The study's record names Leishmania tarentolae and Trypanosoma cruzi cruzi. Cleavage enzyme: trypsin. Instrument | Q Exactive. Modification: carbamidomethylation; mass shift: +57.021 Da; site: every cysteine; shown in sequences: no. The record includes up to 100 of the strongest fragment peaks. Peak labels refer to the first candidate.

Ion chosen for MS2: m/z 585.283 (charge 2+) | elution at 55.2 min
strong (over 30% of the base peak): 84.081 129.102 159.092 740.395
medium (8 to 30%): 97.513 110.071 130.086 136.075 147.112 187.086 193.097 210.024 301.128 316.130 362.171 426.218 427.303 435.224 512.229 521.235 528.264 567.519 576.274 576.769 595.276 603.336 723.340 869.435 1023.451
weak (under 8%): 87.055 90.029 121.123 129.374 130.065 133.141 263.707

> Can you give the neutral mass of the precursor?
Taking the proton mass 1.00728 off the m/z and then multiplying by 2 gives 1168.551 Da.

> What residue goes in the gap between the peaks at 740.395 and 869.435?
The separation is 129.040, consistent with glutamate (E) at residue mass 129.043.

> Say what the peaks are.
[(147.112, "y1 +K"), (603.336, "y4 +RWN"), (740.395, "y5 +H"), (869.435, "y6 +E"), (435.224, "y6^2"), (528.264, "y7^2 +W"), (301.128, "b3 +GGW"), (723.340, "b6 +EHR"), (362.171, "b6^2"), (1023.451, "b8 +WN"), (512.229, "b8^2"), (129.102, "y1-H2O"), (130.086, "y1-NH3"), (426.218, "y6-H2O^2"), (87.055, "a2"), (576.274, "prec-H2O^2"), (576.769, "prec-NH3^2"), (316.130, "WE internal"), (84.081, "immonium K-NH3"), (110.071, "immonium H"), (159.092, "immonium W")]

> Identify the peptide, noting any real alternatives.
1. GGWEHRWNK | 0.99

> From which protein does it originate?
Uncharacterized protein (C3747_15g391, A0A2V2XAU4, Trypanosoma cruzi), residues 146 to 154; number of other genes with the same peptide: 2.

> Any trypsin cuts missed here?
The enzyme failed to cut after R6, giving a count of 1.

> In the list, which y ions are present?
y1, y4, y5, y6 and y7.

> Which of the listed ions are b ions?
b3, b6 and b8.